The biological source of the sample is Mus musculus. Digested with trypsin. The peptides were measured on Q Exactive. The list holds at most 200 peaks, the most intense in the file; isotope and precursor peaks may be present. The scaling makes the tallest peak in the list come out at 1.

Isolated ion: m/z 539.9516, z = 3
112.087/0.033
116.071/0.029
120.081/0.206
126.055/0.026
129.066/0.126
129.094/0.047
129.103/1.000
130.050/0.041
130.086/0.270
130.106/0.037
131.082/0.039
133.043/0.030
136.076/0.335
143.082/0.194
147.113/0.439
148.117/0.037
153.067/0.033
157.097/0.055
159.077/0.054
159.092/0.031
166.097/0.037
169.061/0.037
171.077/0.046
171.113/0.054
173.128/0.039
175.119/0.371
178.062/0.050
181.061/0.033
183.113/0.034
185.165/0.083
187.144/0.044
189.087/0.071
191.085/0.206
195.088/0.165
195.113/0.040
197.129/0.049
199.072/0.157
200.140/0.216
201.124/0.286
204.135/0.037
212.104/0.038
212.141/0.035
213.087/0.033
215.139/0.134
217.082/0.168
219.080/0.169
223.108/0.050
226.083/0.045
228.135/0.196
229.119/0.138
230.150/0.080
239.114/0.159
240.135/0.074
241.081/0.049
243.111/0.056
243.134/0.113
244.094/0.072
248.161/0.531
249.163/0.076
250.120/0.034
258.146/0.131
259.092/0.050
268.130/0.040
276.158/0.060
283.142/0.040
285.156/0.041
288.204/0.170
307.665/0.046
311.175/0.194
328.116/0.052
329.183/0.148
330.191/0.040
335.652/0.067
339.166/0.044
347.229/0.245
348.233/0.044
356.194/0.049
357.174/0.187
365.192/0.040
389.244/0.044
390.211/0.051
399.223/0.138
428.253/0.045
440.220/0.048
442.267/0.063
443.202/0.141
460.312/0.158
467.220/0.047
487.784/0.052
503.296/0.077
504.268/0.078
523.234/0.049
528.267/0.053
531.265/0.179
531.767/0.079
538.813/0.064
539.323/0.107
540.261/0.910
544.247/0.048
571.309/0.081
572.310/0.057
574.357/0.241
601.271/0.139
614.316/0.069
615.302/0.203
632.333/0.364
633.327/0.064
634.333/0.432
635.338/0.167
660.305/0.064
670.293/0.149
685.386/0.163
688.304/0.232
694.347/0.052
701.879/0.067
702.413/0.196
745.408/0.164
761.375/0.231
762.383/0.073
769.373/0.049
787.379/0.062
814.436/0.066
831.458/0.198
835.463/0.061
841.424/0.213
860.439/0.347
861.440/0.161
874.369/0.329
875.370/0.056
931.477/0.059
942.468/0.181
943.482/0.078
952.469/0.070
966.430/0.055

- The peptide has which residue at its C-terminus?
  K, lysine.

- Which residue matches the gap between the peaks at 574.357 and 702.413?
  Spacing 128.056 -> glutamine (Q), residue mass 128.059.

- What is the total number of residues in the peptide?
  14 residues long.

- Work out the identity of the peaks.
  y1 at 147.11 | y2 at 248.16 | y3 at 347.23 | y4 at 460.31 | y5 at 574.36 | y6 at 702.41 | y7 at 831.46 | b2 at 200.14 | b3 at 329.18 | b4 at 442.27 | b5 at 571.31 | b7 at 787.38 | y1-H2O at 129.10 | y1-NH3 at 130.09 | y2-H2O at 230.15 | y2-NH3++ at 116.07 | y6-NH3 at 685.39 | y7-NH3 at 814.44 | b2-NH3 at 183.11 | b3-H2O at 311.18 | b7-H2O at 769.37 | int. QNL at 356.19 | int. NLVT at 428.25 | y1-H2O 13C at 130.11 | y1 13C at 148.12 | y2 13C at 249.16 | y3 13C at 348.23 | b5 13C at 572.31

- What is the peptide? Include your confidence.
  AKEIESEEQNLVTK [99%]

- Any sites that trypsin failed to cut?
  Count: 1. Location: after K2.

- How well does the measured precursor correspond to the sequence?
  Against the calculated m/z of 539.9492, the error is +4.5 ppm.